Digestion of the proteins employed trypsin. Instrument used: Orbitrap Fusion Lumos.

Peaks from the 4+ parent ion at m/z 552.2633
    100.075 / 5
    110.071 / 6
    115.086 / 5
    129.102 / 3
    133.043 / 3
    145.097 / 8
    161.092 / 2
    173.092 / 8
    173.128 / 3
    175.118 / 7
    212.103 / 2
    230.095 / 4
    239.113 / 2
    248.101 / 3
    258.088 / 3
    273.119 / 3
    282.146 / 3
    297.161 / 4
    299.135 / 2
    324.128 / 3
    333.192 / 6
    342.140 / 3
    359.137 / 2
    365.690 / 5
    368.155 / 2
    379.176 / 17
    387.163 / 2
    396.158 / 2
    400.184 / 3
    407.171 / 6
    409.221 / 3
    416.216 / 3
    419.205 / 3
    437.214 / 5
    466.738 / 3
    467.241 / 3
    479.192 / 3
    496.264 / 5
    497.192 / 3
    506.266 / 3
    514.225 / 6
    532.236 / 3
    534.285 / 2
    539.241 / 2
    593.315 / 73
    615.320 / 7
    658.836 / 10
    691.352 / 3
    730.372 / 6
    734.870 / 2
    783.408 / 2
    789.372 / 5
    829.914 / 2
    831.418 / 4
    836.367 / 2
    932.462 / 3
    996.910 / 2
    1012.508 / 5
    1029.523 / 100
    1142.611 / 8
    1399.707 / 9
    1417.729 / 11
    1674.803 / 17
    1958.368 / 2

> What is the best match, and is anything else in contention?
ATGNSTPC(cam)TSSLPTTHPPSHR, almost certain

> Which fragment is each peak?
Imm-H (110.071) | Imm-C(cam) (133.043) | a2 (145.097) | b2 (173.092) | y1 (175.118) | b3-H2O (212.103) | int(TH) (239.113) | int(TGN) (273.119) | int(PPS) (282.146) | y5++ (297.161) | int(TPC(cam)) (359.137) | y6++ (365.690) | int(NSTP) (400.184) | y7++ (416.216) | int(HPPS) (419.205) | int(PTTH) (437.214) | y8++ (466.738) | y8++ M+1 (467.241) | y4 (496.264) | y9-H2O++ (506.266) | b6-H2O (514.225) | b6 (532.236) | y5 (593.315) | y11++ (615.320) | y12++ (658.836) | y6 (730.372) | y14++ (789.372) | y7 (831.418) | y8 (932.462) | y9-NH3 (1012.508) | y9 (1029.523) | y10 (1142.611) | y13-H2O (1399.707) | y13 (1417.729) | y15 (1674.803)

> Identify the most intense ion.
The annotation at m/z 1029.523 is y9, which stands for the last 9 residues (PTTHPPSHR), charge 1+.

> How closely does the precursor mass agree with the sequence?
m/z calculated: 552.2631. Resulting error: +0.4 ppm.